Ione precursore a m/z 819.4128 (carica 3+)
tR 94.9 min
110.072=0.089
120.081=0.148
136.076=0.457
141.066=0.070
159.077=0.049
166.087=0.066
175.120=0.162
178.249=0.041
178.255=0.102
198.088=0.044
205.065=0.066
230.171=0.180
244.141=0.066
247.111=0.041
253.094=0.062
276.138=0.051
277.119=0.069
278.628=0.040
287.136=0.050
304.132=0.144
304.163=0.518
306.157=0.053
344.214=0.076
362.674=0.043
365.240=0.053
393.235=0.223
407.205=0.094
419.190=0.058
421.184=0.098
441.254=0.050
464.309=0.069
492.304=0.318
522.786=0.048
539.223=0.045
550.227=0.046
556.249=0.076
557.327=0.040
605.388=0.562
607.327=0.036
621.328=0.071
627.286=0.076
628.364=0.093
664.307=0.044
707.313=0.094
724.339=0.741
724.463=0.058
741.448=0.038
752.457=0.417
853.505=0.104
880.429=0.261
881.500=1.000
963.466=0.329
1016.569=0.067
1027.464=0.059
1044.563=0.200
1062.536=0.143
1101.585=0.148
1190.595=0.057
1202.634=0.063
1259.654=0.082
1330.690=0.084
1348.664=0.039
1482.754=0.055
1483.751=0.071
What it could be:
1) (+229.16)-YVLFEYGTGAVM(+15.99)GVPAHDER | 99%
Modified residues: a TMT 6/10/11-plex tag on the N-terminus and oxidation on M12
Formula: C108[13C]4H167N26[15N]O33S
Calculated monoisotopic mass: 2455.2045 Da
Precursor mass error: +4.9 ppm
Intensity explained: 88%
Backbone bonds with an ion: 18 of 19
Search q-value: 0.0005
Neutral mass: 2455.217 Da
Termini: one end was not made by the enzyme
Stretches of unproven order: G13-V14
Explained peaks:
175.120 → y1 +R
304.163 → y2 +E
419.190 → y3 +D
556.249 → y4 +H
278.628 → y4++
627.286 → y5 +A
724.339 → y6 +P
362.674 → y6++
880.429 → y8 +GV
1027.464 → y9 +M(+15.99)
393.235 → b1 +(+229.16)-Y
492.304 → b2 +V
605.388 → b3 +L
752.457 → b4 +F
881.500 → b5 +E
1044.563 → b6 +Y
1101.585 → b7 +G
1202.634 → b8 +T
1259.654 → b9 +G
1330.690 → b10 +A
287.136 → y2-NH3
539.223 → y4-NH3
707.313 → y6-NH3
963.466 → y9-CH4SO
1062.536 → y10-CH4SO
1190.595 → y12-CH4SO
1348.664 → y14-CH4SO
365.240 → a1
464.309 → a2
724.463 → a4
853.505 → a5
1016.569 → a6
141.066 → internal GT-H2O
159.077 → internal GT
205.065 → internal M(+15.99)G
247.111 → internal VM(+15.99)
253.094 → internal HD
277.119 → internal FE
304.132 → internal VM(+15.99)G
306.157 → internal PAH
421.184 → internal PAHD
550.227 → internal PAHDE
110.072 → immonium H
120.081 → immonium F
136.076 → immonium Y
230.171 → cleaved tag

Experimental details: The sample was prepared from Desulfitobacterium hafniense DCB-2. Experimental condition: strain: DCB-2; material: cells; extract: OFF-Gel peptide fraction; fraction: 03. Protein cleavage by trypsin. Acquisition details: instrument Orbitrap Fusion Lumos, fragmentation HCD.